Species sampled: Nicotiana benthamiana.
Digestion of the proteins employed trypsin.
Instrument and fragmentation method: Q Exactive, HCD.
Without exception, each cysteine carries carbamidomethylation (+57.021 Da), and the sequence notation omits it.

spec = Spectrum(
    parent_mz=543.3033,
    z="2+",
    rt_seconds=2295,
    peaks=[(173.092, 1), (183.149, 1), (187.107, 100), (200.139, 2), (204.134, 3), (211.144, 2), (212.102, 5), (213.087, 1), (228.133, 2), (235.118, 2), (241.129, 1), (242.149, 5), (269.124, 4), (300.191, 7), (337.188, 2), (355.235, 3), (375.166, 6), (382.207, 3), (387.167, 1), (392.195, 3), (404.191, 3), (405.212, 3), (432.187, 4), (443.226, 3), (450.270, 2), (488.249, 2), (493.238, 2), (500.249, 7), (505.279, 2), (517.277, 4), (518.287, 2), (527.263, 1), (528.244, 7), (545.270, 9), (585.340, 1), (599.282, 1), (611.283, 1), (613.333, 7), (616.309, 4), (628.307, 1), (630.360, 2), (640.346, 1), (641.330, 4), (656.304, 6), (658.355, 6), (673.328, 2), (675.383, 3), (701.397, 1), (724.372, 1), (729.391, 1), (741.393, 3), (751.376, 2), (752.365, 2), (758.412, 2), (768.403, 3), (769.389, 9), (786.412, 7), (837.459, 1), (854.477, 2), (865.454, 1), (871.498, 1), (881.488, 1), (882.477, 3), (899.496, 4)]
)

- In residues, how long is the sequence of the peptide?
  The peptide has 10 residues.

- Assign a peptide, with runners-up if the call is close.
  LGPNYLQLPA - 99%

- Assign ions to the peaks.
  183.15 -> internal LP-CO | 187.11 -> y2 | 211.14 -> internal LP | 212.10 -> internal PN | 242.15 -> internal LQ | 269.12 -> internal GPN | 300.19 -> y3 | 355.24 -> internal LQL | 375.17 -> internal PNY | 382.21 -> b4 | 405.21 -> internal YLQ | 432.19 -> internal GPNY | 488.25 -> internal PNYL | 517.28 -> a5 | 527.26 -> b5-H2O | 528.24 -> b5-NH3 | 545.27 -> b5 | 616.31 -> internal PNYLQ | 630.36 -> a6 | 640.35 -> b6-H2O | 641.33 -> b6-NH3 | 658.36 -> b6 | 729.39 -> internal PNYLQL | 758.41 -> a7 | 768.40 -> b7-H2O | 769.39 -> b7-NH3 | 786.41 -> b7 | 871.50 -> a8 | 881.49 -> b8-H2O | 882.48 -> b8-NH3 | 899.50 -> b8

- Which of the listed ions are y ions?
  y2 and y3.

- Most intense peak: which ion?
  m/z 187.107: y2, the last 2 residues (PA), charge 1+.

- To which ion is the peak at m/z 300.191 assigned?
  The ion at m/z 300.191 is y3, corresponding to the last 3 residues (LPA), charge 1+.

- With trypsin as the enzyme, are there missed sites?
  There are none.